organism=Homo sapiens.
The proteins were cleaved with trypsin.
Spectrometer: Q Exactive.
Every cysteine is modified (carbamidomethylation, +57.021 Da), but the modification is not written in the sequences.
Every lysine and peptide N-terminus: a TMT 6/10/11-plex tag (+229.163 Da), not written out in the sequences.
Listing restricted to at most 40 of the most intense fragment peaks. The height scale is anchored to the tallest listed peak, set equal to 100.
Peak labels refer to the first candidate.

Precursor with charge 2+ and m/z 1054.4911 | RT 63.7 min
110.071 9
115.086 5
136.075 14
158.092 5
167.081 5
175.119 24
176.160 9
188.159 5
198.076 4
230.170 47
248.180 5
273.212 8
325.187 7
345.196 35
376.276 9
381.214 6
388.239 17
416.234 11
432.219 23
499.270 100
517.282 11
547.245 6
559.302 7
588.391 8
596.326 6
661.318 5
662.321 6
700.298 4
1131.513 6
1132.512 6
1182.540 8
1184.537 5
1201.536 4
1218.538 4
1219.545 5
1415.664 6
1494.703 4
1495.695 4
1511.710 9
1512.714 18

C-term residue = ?
R, that is, arginine.

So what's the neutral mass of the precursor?
A neutral mass of 2106.968 Da follows from (m/z − 1.00728) × 2.

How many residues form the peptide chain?
It contains 16 residues.

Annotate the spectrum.
y1 +R 175.119; y3 +QE 432.219; y4 +D 547.245; y9 1131.513; y10 +S 1218.538; y13 +PPV 1511.710; b1 +D 345.196; b2 +A 416.234; y1-NH3 158.092; b3-H3PO4 499.270; b4-H3PO4 596.326; a2 388.239; int. PIN 325.187; int. PPVS 381.214; int. PINMED 700.298; intact tag 230.170; y9 13C 1132.512; y10 13C 1219.545

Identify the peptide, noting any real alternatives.
DAT[Phospho]PPVSPINMEDQER
Chance of being right: 95%
Other contenders: none found

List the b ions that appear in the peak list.
b1 and b2.

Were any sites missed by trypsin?
Missed sites: 0.

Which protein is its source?
Transcription factor JunB (JUNB, P17275), residues 253 to 268.